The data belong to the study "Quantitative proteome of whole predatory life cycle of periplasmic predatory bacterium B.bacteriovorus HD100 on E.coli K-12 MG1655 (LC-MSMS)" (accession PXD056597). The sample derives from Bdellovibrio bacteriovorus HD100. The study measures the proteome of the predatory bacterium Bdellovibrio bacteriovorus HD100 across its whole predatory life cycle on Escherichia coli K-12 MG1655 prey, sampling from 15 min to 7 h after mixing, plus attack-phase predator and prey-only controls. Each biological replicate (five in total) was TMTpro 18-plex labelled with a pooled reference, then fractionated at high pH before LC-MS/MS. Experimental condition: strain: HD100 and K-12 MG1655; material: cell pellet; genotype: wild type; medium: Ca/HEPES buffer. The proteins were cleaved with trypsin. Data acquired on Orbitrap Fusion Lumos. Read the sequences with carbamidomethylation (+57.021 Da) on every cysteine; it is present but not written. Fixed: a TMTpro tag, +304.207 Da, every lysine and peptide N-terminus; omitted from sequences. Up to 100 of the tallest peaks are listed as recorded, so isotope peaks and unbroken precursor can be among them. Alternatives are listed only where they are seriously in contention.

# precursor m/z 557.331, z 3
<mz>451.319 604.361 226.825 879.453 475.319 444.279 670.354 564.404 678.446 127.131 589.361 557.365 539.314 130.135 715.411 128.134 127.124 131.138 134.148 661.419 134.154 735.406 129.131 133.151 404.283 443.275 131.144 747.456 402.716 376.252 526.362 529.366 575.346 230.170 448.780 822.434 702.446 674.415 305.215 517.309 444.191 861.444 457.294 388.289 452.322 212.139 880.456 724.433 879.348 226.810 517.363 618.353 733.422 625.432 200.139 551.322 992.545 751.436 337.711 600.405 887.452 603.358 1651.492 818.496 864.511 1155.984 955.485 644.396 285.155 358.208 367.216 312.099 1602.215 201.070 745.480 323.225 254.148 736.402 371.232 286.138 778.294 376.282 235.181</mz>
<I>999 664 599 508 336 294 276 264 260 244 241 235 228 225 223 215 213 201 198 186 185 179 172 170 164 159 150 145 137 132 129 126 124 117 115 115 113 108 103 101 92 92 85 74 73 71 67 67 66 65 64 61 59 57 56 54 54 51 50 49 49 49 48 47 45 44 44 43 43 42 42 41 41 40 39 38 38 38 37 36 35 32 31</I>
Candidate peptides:
- AVEMSGLNLK 0.99
PTMs: only the fixed ones
Molecular formula: C61[13C]14H130N14[15N]4O21S
Monoisotopic mass: 1668.9730 Da
Intensity explained: 53%
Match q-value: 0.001
Source protein: Transcriptional regulator, LysR family (Bd1745, Q6MM93)
Protein's organism: Bdellovibrio bacteriovorus
Stretches of unproven order: none
What each peak is: 127.124: reporter, 127.131: reporter, 128.134: reporter, 129.131: reporter, 130.135: reporter, 131.138: reporter, 131.144: reporter, 133.151: reporter, 134.148: reporter, 134.154: reporter, 285.155: int. GLN, 305.215: tag ion, 376.252: b1, 451.319: y1, 452.322: y1 13C, 475.319: b2, 551.322: precursor-H2O 3+, 564.404: y2, 604.361: b3, 661.419: y3-NH3, 678.446: y3, 735.406: b4, 736.402: b4 13C, 822.434: b5, 861.444: b6-H2O, 879.453: b6, 880.456: b6 13C, 992.545: b7